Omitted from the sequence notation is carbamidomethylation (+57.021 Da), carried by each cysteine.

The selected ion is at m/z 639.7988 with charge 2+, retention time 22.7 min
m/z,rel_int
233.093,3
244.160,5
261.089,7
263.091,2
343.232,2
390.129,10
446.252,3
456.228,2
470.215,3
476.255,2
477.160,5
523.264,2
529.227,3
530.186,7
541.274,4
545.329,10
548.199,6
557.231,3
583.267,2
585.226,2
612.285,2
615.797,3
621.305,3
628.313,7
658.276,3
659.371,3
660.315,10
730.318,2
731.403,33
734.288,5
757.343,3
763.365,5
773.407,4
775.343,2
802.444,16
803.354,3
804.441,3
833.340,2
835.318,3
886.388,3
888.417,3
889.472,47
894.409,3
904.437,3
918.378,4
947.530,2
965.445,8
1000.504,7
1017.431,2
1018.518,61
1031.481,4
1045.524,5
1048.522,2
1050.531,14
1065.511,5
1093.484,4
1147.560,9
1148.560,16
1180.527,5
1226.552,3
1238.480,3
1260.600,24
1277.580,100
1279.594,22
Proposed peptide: MEESAWTTVPK
Confidence: 0.99
Precursor mass error: -10.3 ppm; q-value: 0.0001; Organism: Periconia digitata; Neutral mass: 1277.583 Da; Cleavage: one end was not made by the enzyme
Marked peaks:
- 244.160: y2 +PK
- 343.232: y3 +V
- 545.329: y5 +TT
- 731.403: y6 +W
- 802.444: y7 +A
- 889.472: y8 +S
- 1018.518: y9 +E
- 1147.560: y10 +E
- 261.089: b2 +ME
- 390.129: b3 +E
- 477.160: b4 +S
- 548.199: b5 +A
- 734.288: b6 +W
- 835.318: b7 +T
- 1000.504: y9-H2O
- 530.186: b5-H2O
- 918.378: b8-H2O
- 1017.431: b9-H2O
- 233.093: a2

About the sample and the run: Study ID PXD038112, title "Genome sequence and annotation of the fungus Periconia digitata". The sample originates from Periconia digitata. The digesting enzyme was trypsin. Analysis was carried out on timsTOF Pro.